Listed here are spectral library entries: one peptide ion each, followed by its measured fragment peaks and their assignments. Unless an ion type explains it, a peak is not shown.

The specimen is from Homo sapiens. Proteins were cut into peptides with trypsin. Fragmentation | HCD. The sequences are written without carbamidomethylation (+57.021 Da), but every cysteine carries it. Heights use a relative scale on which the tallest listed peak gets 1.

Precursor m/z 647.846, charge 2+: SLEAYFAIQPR
120.0817 (0.10) = immonium F
136.0762 (0.08) = immonium Y
173.1293 (0.91) = a2
175.1192 (0.07) = y1
201.1241 (0.76) = b2
272.1728 (0.32) = y2
330.1677 (0.33) = b3
400.2307 (0.24) = y3
401.2057 (0.10) = b4
513.3132 (0.30) = y4
584.3516 (0.56) = y5
731.4264 (1.00) = y6
894.4882 (0.90) = y7
965.5180 (0.71) = y8
1094.5765 (0.40) = y9
Certainty: 99%

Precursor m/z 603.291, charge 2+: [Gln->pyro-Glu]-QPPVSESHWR
110.0721 (0.02) = immonium H
169.1345 (1.00) = internal-PV-CO
175.1203 (0.17) = y1
181.0981 (0.35) = a2
187.1093 (0.02) = internal-VS
197.1299 (0.15) = internal-PV
209.0932 (0.42) = b2
217.0832 (0.01) = internal-SE
225.0996 (0.02) = internal-SH
266.1506 (0.12) = internal-PVS-H2O
278.1520 (0.02) = a3
284.1622 (0.14) = internal-PVS
304.1160 (0.01) = internal-SES
306.1469 (0.12) = b3
324.1491 (0.01) = internal-HW
344.1736 (0.03) = y2-NH3
361.1994 (0.28) = y2
377.2233 (0.08) = a4
405.2164 (0.07) = b4
481.2316 (0.01) = y3-NH3
492.2489 (0.04) = b5
498.2598 (0.13) = y3
585.2918 (0.47) = y4
637.2927 (0.02) = internal-PVSESH
696.3248 (0.06) = y5-H2O
714.3357 (0.28) = y5
784.3460 (0.02) = y6-NH3
801.3680 (0.97) = y6
900.4330 (0.13) = y7
979.4832 (0.02) = y8-H2O
997.4902 (0.39) = y8
Certainty: 99%